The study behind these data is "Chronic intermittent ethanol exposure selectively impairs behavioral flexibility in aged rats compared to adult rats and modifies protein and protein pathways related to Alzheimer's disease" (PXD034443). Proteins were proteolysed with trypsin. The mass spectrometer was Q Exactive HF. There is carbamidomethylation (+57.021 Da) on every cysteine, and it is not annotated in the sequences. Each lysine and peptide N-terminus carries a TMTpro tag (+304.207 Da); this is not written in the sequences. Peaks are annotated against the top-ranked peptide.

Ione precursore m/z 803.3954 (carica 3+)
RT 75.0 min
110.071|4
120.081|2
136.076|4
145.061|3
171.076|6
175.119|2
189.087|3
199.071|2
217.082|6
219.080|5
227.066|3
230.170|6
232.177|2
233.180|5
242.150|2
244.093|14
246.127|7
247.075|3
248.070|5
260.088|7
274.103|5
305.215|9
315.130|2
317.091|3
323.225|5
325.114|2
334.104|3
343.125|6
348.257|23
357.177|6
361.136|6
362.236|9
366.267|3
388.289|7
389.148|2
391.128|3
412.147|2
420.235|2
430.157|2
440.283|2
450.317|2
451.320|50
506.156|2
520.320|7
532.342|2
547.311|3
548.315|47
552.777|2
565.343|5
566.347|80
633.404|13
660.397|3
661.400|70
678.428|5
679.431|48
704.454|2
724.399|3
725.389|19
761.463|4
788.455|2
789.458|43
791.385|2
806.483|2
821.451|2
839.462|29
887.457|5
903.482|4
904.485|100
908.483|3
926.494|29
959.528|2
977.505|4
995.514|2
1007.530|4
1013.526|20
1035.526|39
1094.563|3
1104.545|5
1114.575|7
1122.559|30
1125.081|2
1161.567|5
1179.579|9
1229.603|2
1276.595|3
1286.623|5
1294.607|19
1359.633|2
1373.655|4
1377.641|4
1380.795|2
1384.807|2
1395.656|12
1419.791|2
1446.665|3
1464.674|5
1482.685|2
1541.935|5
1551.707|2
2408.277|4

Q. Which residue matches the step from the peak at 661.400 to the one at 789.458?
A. Peak-to-peak difference 128.058; matches glutamine (Q), residue mass 128.059.

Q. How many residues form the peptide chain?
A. 16 amino acid residues.

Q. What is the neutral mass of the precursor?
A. 2407.164 Da, from (m/z − 1.00728) × 3.

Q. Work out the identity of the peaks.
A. 451.320 = y1 +K; 566.347 = y2 +D; 679.431 = y3 +L; 839.462 = y4 +C; 420.235 = y4^2; 926.494 = y5 +S; 1013.526 = y6 +S; 1114.575 = y7 +T; 1229.603 = y8 +D; 1286.623 = y9 +G; 1373.655 = y10 +S; 362.236 = b1 +G; 548.315 = b2 +W; 661.400 = b3 +I; 789.458 = b4 +Q; 904.485 = b5 +D; 1035.526 = b6 +M; 1122.559 = b7 +S; 1179.579 = b8 +G; 1294.607 = b9 +D; 1395.656 = b10 +T; 1482.685 = b11 +S; 821.451 = y4-H2O; 908.483 = y5-H2O; 995.514 = y6-H2O; 887.457 = b5-NH3; 1104.545 = b7-H2O; 1161.567 = b8-H2O; 1276.595 = b9-H2O; 1377.641 = b10-H2O; 1464.674 = b11-H2O; 1551.707 = b12-H2O; 520.320 = a2; 633.404 = a3; 761.463 = a4; 1007.530 = a6; 1094.563 = a7; 145.061 = internal-SG; 171.076 = internal-TS-H2O; 189.087 = internal-TS; 199.071 = internal-DT-H2O; 217.082 = internal-DT; 219.080 = internal-MS; 242.150 = internal-IQ; 244.093 = internal-QD; 247.075 = internal-DM; 248.070 = internal-SC; 260.088 = internal-SGD; 274.103 = internal-GDT; 334.104 = internal-DMS; 357.177 = internal-IQD; 361.136 = internal-SGDT; 389.148 = internal-CLD; 391.128 = internal-DMSG; 305.215 = cleaved tag

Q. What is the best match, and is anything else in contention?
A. GWIQDMSGDTSSCLDK (confidence 99%)